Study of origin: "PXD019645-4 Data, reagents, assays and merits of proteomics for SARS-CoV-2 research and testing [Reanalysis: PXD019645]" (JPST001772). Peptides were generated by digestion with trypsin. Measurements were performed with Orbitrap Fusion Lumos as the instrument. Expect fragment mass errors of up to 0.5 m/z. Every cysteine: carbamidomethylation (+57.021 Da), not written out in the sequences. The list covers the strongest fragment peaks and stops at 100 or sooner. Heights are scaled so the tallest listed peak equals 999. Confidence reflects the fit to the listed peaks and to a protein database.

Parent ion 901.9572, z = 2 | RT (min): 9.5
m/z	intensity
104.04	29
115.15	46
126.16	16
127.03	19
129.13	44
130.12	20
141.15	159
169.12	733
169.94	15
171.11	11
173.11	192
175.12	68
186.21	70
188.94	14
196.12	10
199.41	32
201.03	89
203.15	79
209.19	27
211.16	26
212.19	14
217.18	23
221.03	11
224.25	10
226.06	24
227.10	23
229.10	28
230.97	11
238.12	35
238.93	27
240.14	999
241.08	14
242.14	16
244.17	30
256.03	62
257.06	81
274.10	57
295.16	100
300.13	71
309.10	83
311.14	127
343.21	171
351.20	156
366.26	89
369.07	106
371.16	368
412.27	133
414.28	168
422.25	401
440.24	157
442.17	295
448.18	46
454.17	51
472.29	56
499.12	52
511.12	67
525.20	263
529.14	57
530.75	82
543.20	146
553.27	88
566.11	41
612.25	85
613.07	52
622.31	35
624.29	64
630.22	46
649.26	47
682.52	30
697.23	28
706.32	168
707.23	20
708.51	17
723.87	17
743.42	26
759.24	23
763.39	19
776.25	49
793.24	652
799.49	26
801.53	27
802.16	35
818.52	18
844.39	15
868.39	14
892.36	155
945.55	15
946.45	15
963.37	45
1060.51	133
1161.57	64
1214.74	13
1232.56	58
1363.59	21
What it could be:
1. SLPAAMATPAVSGSNSVSR, probability 0.99
Chemical formula: C74H127N23O27S
Precursor error: +0.3 ppm
Explained intensity: 39%
Bonds covered: 13 of 18
Residues whose order the peaks leave open: S1-L2, P3-A4, S14-N15, S16-S18
Assignments: 793.24 is y(8) | 422.25 is b(5)-H2O | 173.11 is a(2) | 343.21 is y(3)-H2O | 706.32 is y(7) | 440.24 is b(5) | 351.20 is b(4)-H2O | 892.36 is y(9) | 543.20 is a(6) | 412.27 is a(5) | 1060.51 is y(11) | 369.07 is b(4) | 201.03 is b(2) | 553.27 is b(6)-H2O | 530.75 is y(11) 2+ | 175.12 is y(1) | 1161.57 is y(12) | 624.29 is b(7)-H2O | 1232.56 is y(13) | 776.25 is y(8)-NH3 | 649.26 is y(6) | 448.18 is y(4) | 963.37 is y(10) | 104.04 is imm M | 743.42 is b(8) | 1363.59 is y(14) | 707.23 is y(7) 13C